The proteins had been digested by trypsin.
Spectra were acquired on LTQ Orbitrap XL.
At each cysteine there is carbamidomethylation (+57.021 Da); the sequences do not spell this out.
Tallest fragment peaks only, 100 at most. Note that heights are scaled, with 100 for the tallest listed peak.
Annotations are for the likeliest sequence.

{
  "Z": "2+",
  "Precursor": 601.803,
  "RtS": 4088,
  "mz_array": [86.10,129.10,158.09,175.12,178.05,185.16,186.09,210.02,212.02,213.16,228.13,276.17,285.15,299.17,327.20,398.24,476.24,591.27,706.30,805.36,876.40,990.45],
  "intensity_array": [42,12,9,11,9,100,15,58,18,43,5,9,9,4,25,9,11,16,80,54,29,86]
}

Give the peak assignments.
175.12 = y1+; 276.17 = y2+; 476.24 = y4+; 591.27 = y5+; 706.30 = y6+; 805.36 = y7+; 876.40 = y8+; 990.45 = y9+; 213.16 = b2+; 327.20 = b3+; 398.24 = b4+; 158.09 = y1-NH3+; 185.16 = a2+; 186.09 = int. NA; 228.13 = int. LN; 285.15 = int. NAV; 299.17 = int. LNA; 86.10 = Imm-L/I

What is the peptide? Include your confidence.
VLNAVDDAETR (99%)